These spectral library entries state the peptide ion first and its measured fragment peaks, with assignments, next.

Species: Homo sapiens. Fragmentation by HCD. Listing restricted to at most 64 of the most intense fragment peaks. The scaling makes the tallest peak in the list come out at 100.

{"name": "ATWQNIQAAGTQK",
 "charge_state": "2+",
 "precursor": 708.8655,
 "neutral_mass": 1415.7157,
 "mz_values": [101.071, 110.071, 120.081, 129.102, 130.066, 130.086, 132.081, 136.076, 141.055, 145.097, 147.113, 155.070, 159.092, 160.622, 170.060, 173.092, 175.119, 187.086, 204.113, 228.134, 243.111, 249.098, 257.161, 258.145, 260.141, 270.123, 275.172, 288.135, 298.118, 315.145, 341.159, 356.193, 376.219, 412.165, 415.230, 429.189, 433.239, 504.277, 507.750, 520.776, 538.255, 541.269, 542.274, 575.315, 601.270, 605.794, 626.326, 651.312, 668.330, 685.364, 686.348, 690.321, 703.374, 816.454, 842.505, 913.470, 930.500, 932.493, 975.475, 1041.537, 1042.522, 1058.559, 1059.548, 1107.480],
 "intensity_values": [8, 18, 6, 14, 4, 3, 2, 4, 3, 7, 17, 6, 100, 2, 16, 6, 7, 12, 11, 3, 3, 3, 4, 8, 3, 3, 4, 6, 25, 20, 16, 7, 3, 2, 9, 4, 18, 26, 2, 7, 3, 3, 3, 36, 3, 3, 2, 2, 4, 9, 25, 3, 27, 22, 4, 7, 46, 4, 2, 18, 11, 15, 10, 3],
 "annotation": ["Imm-Q", "", "", "y1-18", "", "y1-17", "", "", "", "a2", "y1", "", "Imm-W", "", "", "b2", "", "", "", "internal NI", "internal QN", "", "y2-18", "y2-17", "internal TW-28", "internal TW-18", "y2", "internal TW", "", "internal WQ", "b3-18", "internal QNI", "y3", "", "y4-18", "internal WQN", "y4", "y5", "", "y10-18^2", "", "", "internal WQNI", "y6", "b5", "", "", "", "", "y7-18", "y7-17", "", "y7", "y8", "", "", "y9", "", "", "y10-17", "", "y10", "", ""]}
Assignment confidence: almost certain

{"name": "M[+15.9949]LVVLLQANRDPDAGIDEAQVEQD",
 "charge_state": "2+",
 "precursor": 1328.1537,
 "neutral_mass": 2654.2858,
 "mz_values": [101.071, 129.066, 169.134, 197.129, 200.103, 200.140, 228.134, 229.118, 233.132, 240.098, 244.093, 245.077, 258.109, 261.127, 262.104, 268.166, 296.197, 311.135, 312.228, 316.114, 329.146, 332.200, 339.166, 356.109, 357.177, 360.195, 373.136, 374.120, 374.212, 391.146, 395.266, 428.214, 431.269, 444.173, 459.264, 473.280, 490.215, 508.350, 527.327, 543.242, 544.353, 569.257, 572.348, 586.364, 600.263, 618.274, 621.434, 685.432, 897.396, 1090.674, 1154.673, 1205.702, 1269.700, 1417.780, 1481.776, 1488.819, 1552.818, 1630.929, 1658.924, 1722.922, 1723.925, 1771.774, 1773.950, 1842.813],
 "intensity_values": [8, 6, 5, 7, 12, 6, 7, 10, 22, 34, 22, 35, 9, 53, 30, 6, 12, 5, 5, 10, 6, 11, 5, 13, 16, 100, 14, 6, 6, 9, 8, 7, 7, 13, 35, 14, 7, 8, 6, 11, 7, 8, 21, 8, 8, 6, 7, 10, 6, 11, 11, 30, 25, 16, 12, 7, 8, 5, 6, 6, 7, 6, 7, 7],
 "annotation": ["Imm-Q", "internal AG", "", "b2-64", "internal QA", "internal QV-28", "internal QV", "internal ID", "a2", "internal EQ-18", "y2-18", "y2-17", "internal EQ", "b2", "y2", "", "b3-64", "internal EAQ-18", "internal LVV", "internal DEA", "internal EAQ", "a3", "internal QVE-18", "", "internal QVE", "b3", "y3-18", "y3-17", "", "y3", "b4-64", "internal EAQV", "a4", "internal DEAQ", "b4", "", "y4", "b5-64", "", "", "a5", "internal PDAGID", "b5", "", "y5-18", "y5", "b6-64", "b6", "", "b10-64", "b10", "b11-64", "b11", "b13-64", "b13", "b14-64", "b14", "", "b16-64", "b16", "b16+i", "y16", "b17-64", "y17"]}
Assignment confidence: almost certain

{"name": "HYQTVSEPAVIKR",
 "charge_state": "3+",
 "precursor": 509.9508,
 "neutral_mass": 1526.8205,
 "mz_values": [110.072, 120.081, 129.103, 136.076, 141.103, 147.114, 169.098, 173.129, 175.120, 181.098, 185.166, 199.073, 199.182, 213.162, 217.083, 228.114, 242.188, 256.619, 268.167, 273.137, 286.189, 292.156, 301.131, 301.160, 303.216, 312.943, 330.954, 340.950, 342.234, 346.931, 360.199, 364.941, 375.167, 381.253, 411.180, 416.301, 429.191, 430.937, 448.947, 507.982, 512.229, 515.369, 527.361, 530.239, 561.302, 586.406, 601.314, 611.298, 629.308, 660.370, 664.314, 666.437, 668.338, 683.461, 698.329, 716.338, 743.422, 793.353, 807.408, 812.497, 827.377, 845.370, 899.542, 998.605],
 "intensity_values": [15, 2, 13, 9, 14, 2, 22, 5, 40, 2, 6, 9, 7, 2, 7, 3, 2, 2, 14, 12, 4, 3, 29, 3, 10, 7, 9, 9, 17, 13, 2, 5, 5, 6, 17, 28, 6, 5, 13, 3, 27, 49, 5, 21, 7, 39, 2, 11, 14, 6, 3, 5, 2, 100, 20, 3, 6, 11, 4, 7, 8, 8, 13, 2],
 "annotation": ["Imm-H", "", "", "Imm-Y", "internal PA-28", "", "internal PA", "", "y1", "", "internal VI-28", "internal SE-18", "", "internal VI", "internal SE", "", "internal IK", "b4-18^2", "internal PAV", "a2", "y2-17", "", "b2", "", "y2", "", "", "", "y6^2", "", "", "", "", "internal PAVI", "b3-18", "y3", "b3", "", "", "", "b4-18", "y4", "", "b4", "", "y5", "a5", "b5-18", "b5", "", "", "y6-17", "", "y6", "b6-18", "b6", "", "", "", "y7", "b7-18", "", "y8", "y9"]}
Assignment confidence: almost certain

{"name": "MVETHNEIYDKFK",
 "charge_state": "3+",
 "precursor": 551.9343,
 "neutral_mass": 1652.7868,
 "mz_values": [103.021, 104.053, 110.071, 120.081, 129.102, 130.086, 136.076, 147.112, 158.100, 160.043, 176.020, 178.053, 185.165, 187.042, 194.030, 195.088, 201.123, 203.121, 205.116, 210.025, 212.040, 226.118, 229.118, 231.116, 231.149, 239.114, 244.092, 244.128, 252.109, 276.171, 294.181, 332.134, 350.146, 357.176, 368.156, 381.151, 404.267, 407.189, 422.275, 464.189, 482.199, 536.252, 537.305, 554.257, 557.365, 593.228, 597.299, 611.240, 647.823, 694.831, 700.365, 703.340, 703.839, 706.310, 710.309, 712.341, 724.323, 761.877, 772.326, 813.452, 841.349, 942.486, 1039.514, 1056.534],
 "intensity_values": [8, 62, 32, 11, 63, 14, 12, 18, 55, 5, 8, 30, 10, 22, 4, 4, 5, 100, 4, 14, 9, 9, 7, 13, 4, 11, 5, 9, 8, 10, 30, 4, 8, 4, 5, 4, 4, 4, 18, 7, 8, 4, 9, 7, 5, 10, 10, 8, 8, 4, 19, 7, 7, 5, 5, 7, 4, 7, 4, 8, 6, 6, 4, 16],
 "annotation": ["", "Imm-M", "Imm-H", "Imm-F", "y1-18", "y1-17", "Imm-Y", "y1", "", "", "", "", "", "", "", "", "internal VE-28", "a2", "", "", "", "", "internal VE", "b2", "", "internal TH", "internal NE", "internal DK", "internal HN", "y2-18", "y2", "", "internal ETH-18", "internal NEI", "internal ETH", "internal HNE", "y3-18", "internal YDK", "y3", "", "internal ETHN", "", "y4", "internal YDKF", "", "", "y9^2", "", "y10^2", "", "y5", "y11-18^2", "y11-18^2+i", "", "", "y11^2", "", "y12^2", "", "y6", "b7", "y7", "y8-17", "y8"]}
Assignment confidence: almost certain

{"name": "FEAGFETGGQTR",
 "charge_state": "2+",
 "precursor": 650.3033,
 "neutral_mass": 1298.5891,
 "mz_values": [120.082, 129.103, 158.093, 159.093, 175.120, 177.104, 183.077, 186.093, 201.088, 202.084, 204.103, 205.098, 212.104, 213.088, 231.115, 249.125, 259.142, 276.137, 276.169, 277.120, 314.152, 315.169, 322.117, 330.147, 334.142, 342.147, 344.160, 348.159, 351.173, 352.170, 359.174, 360.158, 374.218, 377.185, 379.167, 387.167, 404.228, 405.178, 461.250, 501.247, 507.228, 518.272, 523.216, 524.253, 575.294, 601.308, 602.290, 619.320, 639.428, 693.334, 696.387, 708.336, 730.353, 731.347, 748.364, 780.371, 893.455, 895.432, 934.445, 935.434, 952.454, 1005.480, 1023.492, 1152.536],
 "intensity_values": [100, 3, 2, 4, 14, 9, 3, 30, 2, 5, 5, 3, 3, 3, 8, 71, 3, 6, 6, 61, 1, 1, 3, 2, 3, 3, 4, 6, 6, 2, 4, 5, 5, 4, 7, 3, 4, 4, 9, 5, 1, 40, 1, 1, 4, 3, 4, 75, 1, 3, 12, 1, 18, 8, 60, 6, 3, 20, 3, 3, 47, 4, 69, 3],
 "annotation": ["Imm-F", "", "y1-17", "", "y1", "internal GF-28", "internal EA-18", "", "internal EA", "", "", "internal GF", "", "", "", "a2", "y2-17", "internal AGF", "y2", "b2", "", "", "", "b3-18", "internal GFE", "", "internal TGGQ", "b3", "", "", "", "", "", "a4", "", "b4-18", "y3", "b4", "y4", "y5-17", "", "y5", "", "", "", "y6-18", "y6-17", "y6", "", "", "", "", "y7-18", "", "y7", "", "", "y8", "y9-18", "y9-17", "y9", "y10-18", "y10", "y11"]}
Assignment confidence: almost certain